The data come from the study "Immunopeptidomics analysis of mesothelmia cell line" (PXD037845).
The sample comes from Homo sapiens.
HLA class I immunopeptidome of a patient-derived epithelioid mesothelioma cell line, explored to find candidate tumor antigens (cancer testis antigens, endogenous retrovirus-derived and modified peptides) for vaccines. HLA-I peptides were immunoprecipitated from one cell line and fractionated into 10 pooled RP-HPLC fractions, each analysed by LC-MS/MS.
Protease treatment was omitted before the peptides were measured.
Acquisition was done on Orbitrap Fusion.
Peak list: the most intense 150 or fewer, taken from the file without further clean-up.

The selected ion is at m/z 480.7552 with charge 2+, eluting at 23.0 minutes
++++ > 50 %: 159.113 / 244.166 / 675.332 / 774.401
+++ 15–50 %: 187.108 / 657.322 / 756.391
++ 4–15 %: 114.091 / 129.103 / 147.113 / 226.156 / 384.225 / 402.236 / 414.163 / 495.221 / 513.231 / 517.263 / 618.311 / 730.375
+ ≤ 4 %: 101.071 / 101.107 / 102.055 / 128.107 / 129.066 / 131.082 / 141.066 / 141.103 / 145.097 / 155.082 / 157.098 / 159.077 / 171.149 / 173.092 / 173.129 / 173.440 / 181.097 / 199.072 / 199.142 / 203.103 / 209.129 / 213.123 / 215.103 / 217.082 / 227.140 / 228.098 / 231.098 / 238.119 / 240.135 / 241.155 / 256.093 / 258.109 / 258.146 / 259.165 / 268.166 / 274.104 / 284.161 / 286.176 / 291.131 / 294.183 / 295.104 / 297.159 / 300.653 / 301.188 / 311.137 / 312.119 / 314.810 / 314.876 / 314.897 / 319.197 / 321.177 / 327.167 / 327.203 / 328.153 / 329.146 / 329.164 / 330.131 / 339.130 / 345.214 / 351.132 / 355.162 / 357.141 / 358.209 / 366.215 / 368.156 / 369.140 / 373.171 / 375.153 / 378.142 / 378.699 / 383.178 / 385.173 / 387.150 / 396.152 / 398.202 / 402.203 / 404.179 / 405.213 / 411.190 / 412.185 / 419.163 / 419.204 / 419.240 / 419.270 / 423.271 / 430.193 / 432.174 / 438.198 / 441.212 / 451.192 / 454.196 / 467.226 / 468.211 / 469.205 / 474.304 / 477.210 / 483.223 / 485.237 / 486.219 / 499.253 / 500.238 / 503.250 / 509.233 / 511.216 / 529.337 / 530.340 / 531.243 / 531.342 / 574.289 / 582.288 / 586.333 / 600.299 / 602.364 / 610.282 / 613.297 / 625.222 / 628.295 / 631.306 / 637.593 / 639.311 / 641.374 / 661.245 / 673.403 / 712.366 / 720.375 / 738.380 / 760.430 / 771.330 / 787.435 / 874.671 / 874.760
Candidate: SVVGTDGTPK
ID confidence: 99%
Modified residues: none
Chemical formula: C40H69N11O16
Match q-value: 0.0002
Protein: Signal-induced proliferation-associated 1-like protein 1 (SIPA1L1, O43166)
Location: 19-28
Species: Homo sapiens
Order not fixed by the main ion series: S1-V2
What each peak is: [(147.11, "y(1)"), (244.17, "y(2)"), (345.21, "y(3)"), (402.24, "y(4)"), (517.26, "y(5)"), (618.31, "y(6)"), (675.33, "y(7)"), (774.40, "y(8)"), (187.11, "b(2)"), (286.18, "b(3)"), (129.10, "y(1)-H2O"), (226.16, "y(2)-H2O"), (227.14, "y(2)-NH3"), (327.20, "y(3)-H2O"), (384.23, "y(4)-H2O"), (499.25, "y(5)-H2O"), (500.24, "y(5)-NH3"), (600.30, "y(6)-H2O"), (300.65, "y(6)-H2O^2"), (657.32, "y(7)-H2O"), (329.16, "y(7)-H2O^2"), (756.39, "y(8)-H2O"), (378.70, "y(8)-H2O^2"), (268.17, "b(3)-H2O"), (159.11, "a(2)"), (131.08, "internal-GT-CO"), (141.07, "internal-GT-H2O"), (157.10, "internal-VG"), (159.08, "internal-GT"), (171.15, "internal-VV-CO"), (199.07, "internal-TD-H2O"), (199.14, "internal-VV"), (217.08, "internal-TD"), (240.14, "internal-VGT-H2O"), (256.09, "internal-GTD-H2O"), (258.15, "internal-VGT"), (274.10, "internal-GTD"), (373.17, "internal-VGTD"), (375.15, "internal-TDGT"), (101.11, "Imm-K")]